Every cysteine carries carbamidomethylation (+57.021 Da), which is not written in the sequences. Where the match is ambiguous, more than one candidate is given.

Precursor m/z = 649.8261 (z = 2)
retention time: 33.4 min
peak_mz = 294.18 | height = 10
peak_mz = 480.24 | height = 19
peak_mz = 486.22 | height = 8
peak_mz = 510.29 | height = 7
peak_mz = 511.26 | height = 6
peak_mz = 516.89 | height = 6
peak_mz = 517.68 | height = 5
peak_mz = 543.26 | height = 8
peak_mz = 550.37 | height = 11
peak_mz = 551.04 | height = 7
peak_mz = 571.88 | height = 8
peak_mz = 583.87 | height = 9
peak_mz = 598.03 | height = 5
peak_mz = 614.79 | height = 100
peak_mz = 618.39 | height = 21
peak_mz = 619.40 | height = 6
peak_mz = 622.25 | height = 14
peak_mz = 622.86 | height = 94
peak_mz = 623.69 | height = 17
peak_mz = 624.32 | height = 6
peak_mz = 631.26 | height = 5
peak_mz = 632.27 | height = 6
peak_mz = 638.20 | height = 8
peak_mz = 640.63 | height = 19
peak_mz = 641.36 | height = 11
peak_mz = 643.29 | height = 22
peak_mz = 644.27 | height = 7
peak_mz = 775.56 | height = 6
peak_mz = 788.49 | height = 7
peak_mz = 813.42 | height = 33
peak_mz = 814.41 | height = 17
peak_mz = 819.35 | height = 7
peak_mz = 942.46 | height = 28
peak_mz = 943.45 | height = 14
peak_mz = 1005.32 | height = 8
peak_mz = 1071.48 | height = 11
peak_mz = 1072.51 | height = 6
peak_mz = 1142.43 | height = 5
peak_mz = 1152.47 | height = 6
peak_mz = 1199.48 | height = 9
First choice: VGAEEGLYWFK [very strong, 99%]
Modified residues: none | Molecular formula: C63H87N13O17 | Monoisotopic mass: 1297.6343 Da | Cleavages seen: 10 of 10 | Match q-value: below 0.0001 | Stretches of unproven order: none
Annotated peaks:
ion	m/z
y_2	294.18
y_3	480.24
b_5	486.22
b_6	543.26
y_9^2+	571.88
b_7-H2O	638.20
p-H2O^2+	640.63
y_4	643.29
y_4 13C	644.27
y_6	813.42
y_6 13C	814.41
b_8	819.35
y_7	942.46
y_7 13C	943.45
b_9	1005.32
y_8	1071.48
y_8 13C	1072.51
y_9	1142.43
b_10	1152.47
y_10	1199.48

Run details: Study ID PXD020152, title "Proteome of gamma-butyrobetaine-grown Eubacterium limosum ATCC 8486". Sampled organism(s): Eubacterium limosum. Proteome of Eubacterium limosum grown on gamma-butyrobetaine to identify enzymes for its demethylation. Four biological replicate cultures were analyzed; comparison to lactate-grown cells comes from earlier datasets. Recorded for this sample: strain: ATCC 8486; genome: CP019962.1; material: cells; treatment: gamma-butyrobetaine as growth substrate; dose: 50 mM; medium: defined anaerobic low salt medium. Protease used: trypsin. The spectra were recorded on Orbitrap Fusion. The fragment scans are low resolution (about ±0.5 m/z).